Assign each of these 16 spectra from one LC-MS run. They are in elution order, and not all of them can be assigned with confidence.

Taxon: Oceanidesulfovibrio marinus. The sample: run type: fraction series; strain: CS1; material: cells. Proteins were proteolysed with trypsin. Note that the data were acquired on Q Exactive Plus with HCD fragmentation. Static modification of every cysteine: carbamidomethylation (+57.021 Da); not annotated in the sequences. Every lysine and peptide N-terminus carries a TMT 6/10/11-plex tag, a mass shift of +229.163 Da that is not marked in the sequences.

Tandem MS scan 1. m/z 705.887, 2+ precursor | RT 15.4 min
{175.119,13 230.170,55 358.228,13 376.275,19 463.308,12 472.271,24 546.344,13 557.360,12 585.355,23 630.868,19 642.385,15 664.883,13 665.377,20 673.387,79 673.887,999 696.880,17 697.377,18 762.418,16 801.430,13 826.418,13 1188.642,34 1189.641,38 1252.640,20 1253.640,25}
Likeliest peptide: GANISEM(ox)SK
Probability correct: 0.90
Bonds covered: 6 of 8 | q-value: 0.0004 | Protein: Iron-containing alcohol dehydrogenase (DQK91_21595, A0A6P1Z9T4) | Organism: Oceanidesulfovibrio marinus
Labelled peaks: 230.17 -> cleaved tag; 358.23 -> b2; 376.28 -> y1; 463.31 -> y2; 472.27 -> b3; 546.34 -> y3-CH4SO; 557.36 -> a4; 585.36 -> b4; 673.89 -> precursor-CH4SO²⁺; 696.88 -> precursor-H2O²⁺; 697.38 -> precursor-NH3²⁺; 762.42 -> y5-CH4SO; 801.43 -> b6; 826.42 -> y5

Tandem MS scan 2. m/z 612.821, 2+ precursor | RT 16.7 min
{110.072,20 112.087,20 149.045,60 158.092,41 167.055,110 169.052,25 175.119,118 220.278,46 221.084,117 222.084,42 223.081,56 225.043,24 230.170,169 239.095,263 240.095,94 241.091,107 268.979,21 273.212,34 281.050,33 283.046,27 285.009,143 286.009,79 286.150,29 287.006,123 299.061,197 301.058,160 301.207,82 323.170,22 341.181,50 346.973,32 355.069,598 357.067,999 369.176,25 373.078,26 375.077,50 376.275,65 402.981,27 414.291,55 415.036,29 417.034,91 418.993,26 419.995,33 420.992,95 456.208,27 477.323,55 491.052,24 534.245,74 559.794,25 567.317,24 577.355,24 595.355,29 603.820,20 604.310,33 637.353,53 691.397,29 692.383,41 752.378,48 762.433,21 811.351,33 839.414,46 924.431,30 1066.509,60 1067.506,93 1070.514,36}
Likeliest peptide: AIYNACGAR
Probability correct: 0.85
Bonds covered: 6 of 8 | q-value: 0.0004
Labelled peaks: 112.09 -> imm(R-NH3); 158.09 -> y1-NH3; 175.12 -> y1; 230.17 -> cleaved tag; 273.21 -> a1; 286.15 -> y3-NH3; 301.21 -> b1; 414.29 -> b2; 534.25 -> y5; 577.36 -> b3; 603.82 -> precursor-H2O²⁺; 604.31 -> precursor-NH3²⁺; 691.40 -> b4; 762.43 -> b5; 811.35 -> y7; 924.43 -> y8

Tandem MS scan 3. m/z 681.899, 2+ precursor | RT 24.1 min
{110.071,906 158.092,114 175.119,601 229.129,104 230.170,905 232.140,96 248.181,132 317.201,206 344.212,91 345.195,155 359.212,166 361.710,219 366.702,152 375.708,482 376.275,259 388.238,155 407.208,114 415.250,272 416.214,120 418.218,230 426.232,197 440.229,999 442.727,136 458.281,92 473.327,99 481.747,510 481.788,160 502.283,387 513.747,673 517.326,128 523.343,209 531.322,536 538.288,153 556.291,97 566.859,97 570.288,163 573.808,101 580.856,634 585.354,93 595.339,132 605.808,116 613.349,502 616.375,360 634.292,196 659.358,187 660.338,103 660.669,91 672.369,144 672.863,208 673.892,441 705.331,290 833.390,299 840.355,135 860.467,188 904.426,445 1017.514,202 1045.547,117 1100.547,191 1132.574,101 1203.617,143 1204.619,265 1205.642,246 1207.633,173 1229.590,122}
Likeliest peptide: none found

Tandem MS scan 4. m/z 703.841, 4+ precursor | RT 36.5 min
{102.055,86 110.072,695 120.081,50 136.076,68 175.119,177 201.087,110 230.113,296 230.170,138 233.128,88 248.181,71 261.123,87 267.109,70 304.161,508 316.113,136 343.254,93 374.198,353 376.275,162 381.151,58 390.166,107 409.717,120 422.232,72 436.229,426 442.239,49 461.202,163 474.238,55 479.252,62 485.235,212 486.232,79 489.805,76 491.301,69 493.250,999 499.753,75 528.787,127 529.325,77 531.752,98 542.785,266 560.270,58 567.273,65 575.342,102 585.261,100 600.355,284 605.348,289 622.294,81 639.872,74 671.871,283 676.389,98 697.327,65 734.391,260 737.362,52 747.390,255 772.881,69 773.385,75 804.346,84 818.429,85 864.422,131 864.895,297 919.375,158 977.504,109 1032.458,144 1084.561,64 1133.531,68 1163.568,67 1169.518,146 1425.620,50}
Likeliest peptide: FLDEHNVPYEAVHLDQAQ(deam)GDER
Probability correct: 0.50
Runners-up: FLDEHNVPYEAVHLDQ(deam)AQGDER, probability 0.45
Protein: Glutaredoxin family protein (DQK91_14915, A0A6P1ZF32) | Organism: Oceanidesulfovibrio marinus
Labelled peaks (top candidate): 102.06 -> imm(E); 110.07 -> imm(H); 120.08 -> imm(F); 136.08 -> imm(Y); 175.12 -> y1; 201.09 -> int. EA; 230.17 -> cleaved tag; 233.13 -> int. PY-CO; 261.12 -> int. PY; 267.11 -> int. EH; 304.16 -> y2; 381.15 -> int. EHN; 390.17 -> int. PYE; 436.23 -> b5²⁺; 461.20 -> int. PYEA; 493.25 -> b6²⁺; 542.79 -> b7²⁺; 560.27 -> int. PYEAV; 585.26 -> y10²⁺; 605.35 -> b3; 697.33 -> int. PYEAVH; 734.39 -> b4; 737.36 -> b10²⁺; 772.88 -> b11²⁺; 773.39 -> b11²⁺ 13C; 804.35 -> y7; 864.90 -> y15²⁺; 919.38 -> y8; 1032.46 -> y9; 1084.56 -> b7; 1169.52 -> y10

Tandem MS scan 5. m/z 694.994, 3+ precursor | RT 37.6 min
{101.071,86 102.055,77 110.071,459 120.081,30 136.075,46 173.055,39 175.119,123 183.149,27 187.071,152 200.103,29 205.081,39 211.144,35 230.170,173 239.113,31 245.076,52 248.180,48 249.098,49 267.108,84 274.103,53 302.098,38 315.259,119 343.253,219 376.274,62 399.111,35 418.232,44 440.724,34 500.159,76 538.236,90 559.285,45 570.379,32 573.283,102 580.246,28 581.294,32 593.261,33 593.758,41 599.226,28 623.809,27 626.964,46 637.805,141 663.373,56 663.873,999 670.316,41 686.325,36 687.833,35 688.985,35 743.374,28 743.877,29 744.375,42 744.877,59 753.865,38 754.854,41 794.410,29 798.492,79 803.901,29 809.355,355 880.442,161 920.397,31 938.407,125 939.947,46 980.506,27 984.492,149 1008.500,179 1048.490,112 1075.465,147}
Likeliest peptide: GMYDLAQHEPLVTGDEG, carrying a sodium ion in place of a proton (+21.982 Da) at an undetermined site
Probability correct: 0.90
Protein: Uncharacterized protein (DQK91_07170, A0A6P1ZM83) | Organism: Oceanidesulfovibrio marinus
Labelled peaks: 101.07 -> imm(Q); 102.06 -> imm(E); 110.07 -> imm(H); 136.08 -> imm(Y); 183.15 -> int. PL-CO; 187.07 -> y2-H2O; 200.10 -> int. AQ; 205.08 -> y2; 211.14 -> int. PL; 230.17 -> cleaved tag; 239.11 -> int. HE-CO; 249.10 -> int. HE-H2O; 267.11 -> int. HE; 399.11 -> y4; 418.23 -> b2; 500.16 -> y5; 538.24 -> y10²⁺; 573.28 -> b8²⁺; 581.29 -> b3; 593.26 -> y11-H2O²⁺; 593.76 -> y11-NH3²⁺; 599.23 -> y6; 637.81 -> b9²⁺; 686.33 -> b10²⁺; 688.99 -> precursor-H2O³⁺; 880.44 -> b6; 920.40 -> y9-H2O; 938.41 -> y9; 939.95 -> b15²⁺; 980.51 -> a7; 1008.50 -> b7; 1075.47 -> y10

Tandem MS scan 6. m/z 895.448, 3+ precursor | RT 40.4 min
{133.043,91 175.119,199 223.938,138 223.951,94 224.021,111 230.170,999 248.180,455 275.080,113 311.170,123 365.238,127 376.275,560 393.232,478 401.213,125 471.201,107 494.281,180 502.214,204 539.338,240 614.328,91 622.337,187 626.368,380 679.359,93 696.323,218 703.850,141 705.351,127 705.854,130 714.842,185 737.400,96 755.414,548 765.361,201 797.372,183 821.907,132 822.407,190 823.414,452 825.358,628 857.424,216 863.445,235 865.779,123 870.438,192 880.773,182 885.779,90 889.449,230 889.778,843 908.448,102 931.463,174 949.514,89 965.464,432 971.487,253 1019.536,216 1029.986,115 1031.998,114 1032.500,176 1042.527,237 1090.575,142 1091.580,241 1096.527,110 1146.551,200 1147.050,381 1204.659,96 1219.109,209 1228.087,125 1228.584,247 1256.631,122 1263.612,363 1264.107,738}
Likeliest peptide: not identified

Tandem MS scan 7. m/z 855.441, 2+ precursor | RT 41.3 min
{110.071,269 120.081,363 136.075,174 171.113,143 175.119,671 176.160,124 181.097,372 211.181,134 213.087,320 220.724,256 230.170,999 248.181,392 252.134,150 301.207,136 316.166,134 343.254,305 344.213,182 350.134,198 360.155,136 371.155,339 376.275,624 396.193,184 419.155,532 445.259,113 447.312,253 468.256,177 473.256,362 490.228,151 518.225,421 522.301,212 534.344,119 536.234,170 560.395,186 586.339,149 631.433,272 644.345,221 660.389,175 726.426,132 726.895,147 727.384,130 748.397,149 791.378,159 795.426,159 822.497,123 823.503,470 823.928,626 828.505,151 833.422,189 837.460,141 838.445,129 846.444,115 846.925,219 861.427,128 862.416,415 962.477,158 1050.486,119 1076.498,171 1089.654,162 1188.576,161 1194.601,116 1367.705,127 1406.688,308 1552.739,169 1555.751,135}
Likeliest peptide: NELGW(diox)TPEVTFR
Probability correct: 0.90
Bonds covered: 7 of 11 | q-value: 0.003 | Protein: GDP-mannose 4,6-dehydratase (gmd, A0A6P1ZKI0) | Organism: Oceanidesulfovibrio marinus
Labelled peaks: 120.08 -> imm(F); 175.12 -> y1; 230.17 -> cleaved tag; 344.21 -> b1; 445.26 -> a2; 473.26 -> b2; 490.23 -> int. LGW(diox)T; 518.23 -> int. ELGW(diox); 522.30 -> y4; 586.34 -> b3; 748.40 -> y6; 846.93 -> precursor-NH3²⁺; 861.43 -> b5; 962.48 -> b6; 1050.49 -> y8-NH3; 1188.58 -> b8

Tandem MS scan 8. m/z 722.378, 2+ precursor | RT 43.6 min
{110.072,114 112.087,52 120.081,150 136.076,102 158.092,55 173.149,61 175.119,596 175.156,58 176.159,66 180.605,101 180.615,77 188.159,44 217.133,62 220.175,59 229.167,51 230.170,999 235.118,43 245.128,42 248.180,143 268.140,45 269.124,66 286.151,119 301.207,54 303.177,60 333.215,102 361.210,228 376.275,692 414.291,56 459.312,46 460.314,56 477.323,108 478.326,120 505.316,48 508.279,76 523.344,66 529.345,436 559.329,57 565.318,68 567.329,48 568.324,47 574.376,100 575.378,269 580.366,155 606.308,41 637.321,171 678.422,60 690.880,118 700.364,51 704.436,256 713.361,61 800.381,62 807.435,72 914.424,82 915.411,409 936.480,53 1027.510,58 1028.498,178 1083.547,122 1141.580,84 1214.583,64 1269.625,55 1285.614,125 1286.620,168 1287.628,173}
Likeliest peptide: MFEYN(deam)LIQR
Probability correct: 0.99
Bonds covered: 8 of 8 | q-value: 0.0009
Labelled peaks: 112.09 -> imm(R-NH3); 120.08 -> imm(F); 136.08 -> imm(Y); 158.09 -> y1-NH3; 175.12 -> y1; 230.17 -> cleaved tag; 286.15 -> y2-NH3; 303.18 -> y2; 333.22 -> a1; 361.21 -> b1; 508.28 -> b2; 529.35 -> y4; 637.32 -> b3; 800.38 -> b4; 807.44 -> y6; 915.41 -> b5; 936.48 -> y7; 1028.50 -> b6; 1083.55 -> y8; 1141.58 -> b7

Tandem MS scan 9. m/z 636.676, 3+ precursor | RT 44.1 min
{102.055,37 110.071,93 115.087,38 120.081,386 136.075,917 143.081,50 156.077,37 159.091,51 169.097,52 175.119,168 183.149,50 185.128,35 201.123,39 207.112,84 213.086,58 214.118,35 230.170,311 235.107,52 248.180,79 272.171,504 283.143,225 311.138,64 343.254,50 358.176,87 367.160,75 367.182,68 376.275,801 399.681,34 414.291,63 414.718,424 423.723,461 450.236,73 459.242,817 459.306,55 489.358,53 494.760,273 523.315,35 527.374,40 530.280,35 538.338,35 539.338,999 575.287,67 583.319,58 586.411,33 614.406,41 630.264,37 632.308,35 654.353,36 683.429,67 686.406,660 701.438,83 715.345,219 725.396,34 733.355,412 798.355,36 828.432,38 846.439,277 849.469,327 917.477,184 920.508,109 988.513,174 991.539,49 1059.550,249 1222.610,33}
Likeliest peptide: TEDGTLAAAYFYK
Probability correct: 0.99
Bonds covered: 10 of 12 | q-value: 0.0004 | Protein: Adenylate kinase (adk, A0A6P1ZIH6) | Organism: Oceanidesulfovibrio marinus
Labelled peaks: 102.06 -> imm(E); 115.09 -> int. AA-CO; 120.08 -> imm(F); 136.08 -> imm(Y); 143.08 -> int. AA; 185.13 -> int. LA; 207.11 -> int. AY-CO; 214.12 -> int. AAA; 230.17 -> cleaved tag; 235.11 -> int. AY; 283.14 -> int. YF-CO; 311.14 -> int. YF; 376.28 -> y1; 539.34 -> y2; 575.29 -> b3; 632.31 -> b4; 686.41 -> y3; 715.35 -> b5-H2O; 733.36 -> b5; 828.43 -> b6-H2O; 846.44 -> b6; 849.47 -> y4; 917.48 -> b7; 920.51 -> y5; 988.51 -> b8; 991.54 -> y6; 1059.55 -> b9; 1222.61 -> b10

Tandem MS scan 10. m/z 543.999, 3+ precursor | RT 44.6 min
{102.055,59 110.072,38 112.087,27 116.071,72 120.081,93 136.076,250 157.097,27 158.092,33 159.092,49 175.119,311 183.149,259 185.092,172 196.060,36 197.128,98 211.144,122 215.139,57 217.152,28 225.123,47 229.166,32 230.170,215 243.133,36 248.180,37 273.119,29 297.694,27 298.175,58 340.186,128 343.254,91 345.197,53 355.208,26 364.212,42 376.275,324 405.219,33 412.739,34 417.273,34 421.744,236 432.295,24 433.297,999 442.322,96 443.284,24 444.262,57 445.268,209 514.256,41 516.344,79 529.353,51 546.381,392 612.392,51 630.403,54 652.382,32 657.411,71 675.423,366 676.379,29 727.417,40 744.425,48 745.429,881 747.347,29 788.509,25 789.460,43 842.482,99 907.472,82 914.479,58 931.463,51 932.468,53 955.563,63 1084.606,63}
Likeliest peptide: LVSTDPIELGK
Probability correct: 0.99
Bonds covered: 10 of 10 | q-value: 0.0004 | Protein: 3-isopropylmalate dehydratase small subunit (leuD, A0A6P1ZJS0) | Organism: Oceanidesulfovibrio marinus
Labelled peaks: 102.06 -> imm(E); 183.15 -> int. PI-CO; 211.14 -> int. PI; 215.14 -> int. IE-CO; 217.15 -> y2²⁺; 225.12 -> int. IE-H2O; 230.17 -> cleaved tag; 243.13 -> int. IE; 340.19 -> int. PIE; 343.25 -> b1; 376.28 -> y1; 433.30 -> y2; 442.32 -> b2; 443.28 -> y6²⁺; 529.35 -> b3; 546.38 -> y3; 612.39 -> b4-H2O; 630.40 -> b4; 657.41 -> y4-H2O; 675.42 -> y4; 727.42 -> b5-H2O; 745.43 -> b5; 788.51 -> y5; 842.48 -> b6; 955.56 -> b7; 1084.61 -> b8

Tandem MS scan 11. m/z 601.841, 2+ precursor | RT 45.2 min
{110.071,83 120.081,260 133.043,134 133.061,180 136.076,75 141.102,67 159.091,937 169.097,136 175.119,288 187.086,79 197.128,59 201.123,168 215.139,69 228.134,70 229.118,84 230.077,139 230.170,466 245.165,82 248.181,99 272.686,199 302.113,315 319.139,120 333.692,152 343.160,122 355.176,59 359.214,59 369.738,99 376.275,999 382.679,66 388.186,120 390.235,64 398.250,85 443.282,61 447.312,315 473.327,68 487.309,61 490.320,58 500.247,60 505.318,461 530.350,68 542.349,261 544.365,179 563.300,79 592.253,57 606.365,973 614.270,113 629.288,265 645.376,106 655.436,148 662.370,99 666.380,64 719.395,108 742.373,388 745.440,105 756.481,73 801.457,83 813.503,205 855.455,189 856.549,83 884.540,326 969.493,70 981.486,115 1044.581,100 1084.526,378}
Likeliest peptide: VNVITGAWN
Probability correct: 0.99
Bonds covered: 7 of 8 | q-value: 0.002
Labelled peaks: 133.06 -> y1; 159.09 -> imm(W); 230.17 -> cleaved tag; 302.11 -> y2-NH3; 319.14 -> y2; 443.28 -> b2; 542.35 -> b3; 655.44 -> b4; 756.48 -> b5; 813.50 -> b6; 856.55 -> a7; 884.54 -> b7

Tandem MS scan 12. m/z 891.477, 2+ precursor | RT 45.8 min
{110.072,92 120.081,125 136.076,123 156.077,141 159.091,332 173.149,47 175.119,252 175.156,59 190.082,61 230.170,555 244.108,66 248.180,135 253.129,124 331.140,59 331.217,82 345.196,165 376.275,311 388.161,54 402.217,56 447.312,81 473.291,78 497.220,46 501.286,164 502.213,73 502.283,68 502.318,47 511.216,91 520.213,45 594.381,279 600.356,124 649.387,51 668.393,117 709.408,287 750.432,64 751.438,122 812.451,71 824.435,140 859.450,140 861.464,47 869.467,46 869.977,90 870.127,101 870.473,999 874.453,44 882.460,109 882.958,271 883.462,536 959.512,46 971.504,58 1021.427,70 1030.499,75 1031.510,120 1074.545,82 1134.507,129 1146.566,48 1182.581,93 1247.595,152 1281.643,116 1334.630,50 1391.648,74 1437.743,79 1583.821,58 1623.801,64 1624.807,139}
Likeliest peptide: DGVVSNNDLFLAMR picked at isotope +2
Probability correct: 0.60
Labelled peaks: 120.08 -> imm(F); 175.12 -> y1; 230.17 -> cleaved tag; 345.20 -> b1; 402.22 -> b2; 473.29 -> a3; 501.29 -> b3; 600.36 -> b4; 750.43 -> y6; 751.44 -> y6 13C; 1030.50 -> b8; 1031.51 -> b8 13C

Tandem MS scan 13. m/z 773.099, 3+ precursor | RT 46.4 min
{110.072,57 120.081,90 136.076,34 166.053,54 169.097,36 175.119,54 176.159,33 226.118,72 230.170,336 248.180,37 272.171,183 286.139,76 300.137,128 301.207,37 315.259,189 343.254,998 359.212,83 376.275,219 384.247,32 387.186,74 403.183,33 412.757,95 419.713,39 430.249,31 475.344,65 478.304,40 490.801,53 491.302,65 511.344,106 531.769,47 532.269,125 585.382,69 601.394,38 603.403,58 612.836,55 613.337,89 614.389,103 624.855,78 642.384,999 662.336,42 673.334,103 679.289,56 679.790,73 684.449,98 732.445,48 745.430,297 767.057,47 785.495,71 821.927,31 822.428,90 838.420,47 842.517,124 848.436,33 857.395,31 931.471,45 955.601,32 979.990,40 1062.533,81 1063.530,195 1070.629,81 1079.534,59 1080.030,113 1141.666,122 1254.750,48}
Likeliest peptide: LLEVTGIDAIPQHVSEPRN
Probability correct: 0.99
Bonds covered: 11 of 18 | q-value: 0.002 | Protein: Dissimilatory-type sulfite reductase subunit alpha (dsrA, A0A6P1ZMT0) | Organism: Oceanidesulfovibrio marinus
Labelled peaks: 110.07 -> imm(H); 230.17 -> cleaved tag; 286.14 -> int. GID; 315.26 -> a1; 343.25 -> b1; 387.19 -> int. EVTG; 419.71 -> y7²⁺; 532.27 -> y9²⁺; 585.38 -> b3; 673.33 -> y12-NH3²⁺; 684.45 -> b4; 785.50 -> b5; 838.42 -> y7; 842.52 -> b6; 931.47 -> y17²⁺; 955.60 -> b7; 1063.53 -> y9; 1070.63 -> b8; 1141.67 -> b9; 1254.75 -> b10

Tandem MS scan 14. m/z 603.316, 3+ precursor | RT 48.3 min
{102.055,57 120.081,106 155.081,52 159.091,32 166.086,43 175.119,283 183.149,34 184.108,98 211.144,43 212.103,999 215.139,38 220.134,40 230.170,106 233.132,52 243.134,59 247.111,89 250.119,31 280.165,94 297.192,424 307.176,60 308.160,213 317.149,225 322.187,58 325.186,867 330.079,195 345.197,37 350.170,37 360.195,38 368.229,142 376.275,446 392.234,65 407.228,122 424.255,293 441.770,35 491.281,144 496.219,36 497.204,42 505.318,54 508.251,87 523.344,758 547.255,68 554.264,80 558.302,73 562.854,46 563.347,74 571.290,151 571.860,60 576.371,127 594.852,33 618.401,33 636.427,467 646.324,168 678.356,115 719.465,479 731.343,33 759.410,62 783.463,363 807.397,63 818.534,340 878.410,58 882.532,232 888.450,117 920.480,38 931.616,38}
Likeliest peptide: N(deam)SDVIELEGLGEFR
Probability correct: 0.90
Bonds covered: 10 of 13 | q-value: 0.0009 | Protein: DNA-binding protein (DQK91_02455, A0A6P1ZLI1) | Organism: Oceanidesulfovibrio marinus
Labelled peaks: 102.06 -> imm(E); 120.08 -> imm(F); 175.12 -> y1; 230.17 -> cleaved tag; 322.19 -> y2; 345.20 -> b1; 508.25 -> y4; 547.26 -> b3; 646.32 -> b4; 678.36 -> y6; 759.41 -> b5; 807.40 -> y7; 888.45 -> b6; 920.48 -> y8

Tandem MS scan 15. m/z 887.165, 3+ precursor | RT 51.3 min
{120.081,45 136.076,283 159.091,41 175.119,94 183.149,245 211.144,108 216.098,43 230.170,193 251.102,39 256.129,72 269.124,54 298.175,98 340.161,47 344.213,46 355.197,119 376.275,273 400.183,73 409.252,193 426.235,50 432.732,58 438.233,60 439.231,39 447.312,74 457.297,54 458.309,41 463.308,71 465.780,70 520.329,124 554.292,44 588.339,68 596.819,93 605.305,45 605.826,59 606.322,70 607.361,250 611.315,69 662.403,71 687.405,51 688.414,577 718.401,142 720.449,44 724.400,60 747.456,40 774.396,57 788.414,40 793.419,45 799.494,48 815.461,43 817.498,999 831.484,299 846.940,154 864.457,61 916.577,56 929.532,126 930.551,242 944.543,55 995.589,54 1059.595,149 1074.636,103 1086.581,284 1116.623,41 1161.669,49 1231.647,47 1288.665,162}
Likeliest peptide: M(ox)DILIVEGN(deam)GPLSGTVPISGSK
Probability correct: 0.90
Bonds covered: 15 of 21 | Protein: UDP-N-acetylglucosamine 1-carboxyvinyltransferase (murA, A0ABX6NIE7) | Organism: Oceanidesulfovibrio marinus
Labelled peaks: 183.15 -> int. PL-CO; 211.14 -> int. PL; 230.17 -> cleaved tag; 298.18 -> int. PLS; 355.20 -> int. GPLS; 376.28 -> y1; 409.25 -> y6²⁺; 463.31 -> y2; 520.33 -> y3; 607.36 -> y4; 718.40 -> b4; 720.45 -> y5; 799.49 -> y6-H2O; 817.50 -> y6; 831.48 -> b5; 930.55 -> b6; 1059.60 -> b7; 1074.64 -> y9; 1116.62 -> b8; 1161.67 -> y10; 1231.65 -> b9; 1288.67 -> b10

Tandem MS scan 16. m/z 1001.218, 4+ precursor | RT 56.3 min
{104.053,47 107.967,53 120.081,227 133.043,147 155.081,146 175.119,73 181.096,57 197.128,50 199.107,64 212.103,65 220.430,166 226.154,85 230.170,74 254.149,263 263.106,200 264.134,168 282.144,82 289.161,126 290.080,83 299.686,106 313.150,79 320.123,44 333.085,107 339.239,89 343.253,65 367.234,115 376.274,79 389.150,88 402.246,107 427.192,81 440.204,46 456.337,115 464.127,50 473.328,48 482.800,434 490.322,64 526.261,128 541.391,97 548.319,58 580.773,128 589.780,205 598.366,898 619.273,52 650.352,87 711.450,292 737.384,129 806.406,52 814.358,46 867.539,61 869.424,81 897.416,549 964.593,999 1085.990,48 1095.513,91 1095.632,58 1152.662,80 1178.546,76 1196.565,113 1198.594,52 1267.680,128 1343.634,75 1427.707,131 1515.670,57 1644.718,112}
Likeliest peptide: LFCSCPTTFGDEP(ox)NTNVCEVCNGMPGVLPVLNR picked at isotope +2
Probability correct: 0.65
Runners-up: LFCSCPTTFGDEPNTNVCEVCNGM(ox)PGVLPVLNR picked at isotope +2, probability 0.25
Protein: Aspartyl/glutamyl-tRNA(Asn/Gln) amidotransferase subunit B (gatB, A0A6P1ZJX9) | Organism: Oceanidesulfovibrio marinus
Labelled peaks (top candidate): 104.05 -> imm(M); 120.08 -> imm(F); 133.04 -> imm(C(cam)); 155.08 -> int. PG; 175.12 -> y1; 181.10 -> int. PT-H2O; 197.13 -> int. PV; 199.11 -> int. PT; 230.17 -> cleaved tag; 254.15 -> int. PGV; 289.16 -> y2; 290.08 -> int. CE; 299.69 -> y5²⁺; 320.12 -> int. FGD; 343.25 -> b1; 367.23 -> int. PGVL; 389.15 -> int. VCE; 402.25 -> y3; 482.80 -> y9²⁺; 490.32 -> b2; 548.32 -> y10²⁺; 598.37 -> y5; 619.27 -> int. PTTFGD; 650.35 -> b3; 711.45 -> y6; 737.38 -> b4; 867.54 -> y8; 869.42 -> a5; 897.42 -> b5; 964.59 -> y9; 1095.51 -> b7; 1095.63 -> y10; 1152.66 -> y11; 1196.57 -> b8; 1343.63 -> b9; 1515.67 -> b11; 1644.72 -> b12